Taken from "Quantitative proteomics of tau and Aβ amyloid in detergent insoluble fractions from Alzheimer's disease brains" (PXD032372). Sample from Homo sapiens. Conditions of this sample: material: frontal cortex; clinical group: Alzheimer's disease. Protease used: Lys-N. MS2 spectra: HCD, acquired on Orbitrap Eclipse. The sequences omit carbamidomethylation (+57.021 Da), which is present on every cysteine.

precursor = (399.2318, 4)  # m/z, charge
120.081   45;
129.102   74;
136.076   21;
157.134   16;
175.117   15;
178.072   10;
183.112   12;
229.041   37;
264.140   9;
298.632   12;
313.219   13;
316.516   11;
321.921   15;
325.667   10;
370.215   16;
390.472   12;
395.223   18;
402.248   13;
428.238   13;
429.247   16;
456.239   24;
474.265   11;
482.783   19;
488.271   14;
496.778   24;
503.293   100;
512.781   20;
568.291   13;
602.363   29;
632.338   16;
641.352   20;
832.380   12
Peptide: KAIKELGDHVTNLR
Probability: 0.99
Alternatives: n/a
Modifications: none; Elemental formula: C69H120N22O21; Monoisotopic mass: 1592.8998 Da; Share of listed intensity explained: 48%; Precursor neutral mass: 1592.898 Da
Labelled peaks:
m/z 503.293: y4
m/z 602.363: y5
m/z 496.778: b9 2+
m/z 456.239: y8 2+
m/z 512.781: y9 2+
m/z 641.352: y11 2+
m/z 632.338: y11-H2O 2+
m/z 370.215: y6 2+
m/z 175.117: y1
m/z 488.271: b9-NH3 2+
m/z 568.291: y10-H2O 2+
m/z 402.248: y3
m/z 313.219: b3
m/z 183.112: b2-NH3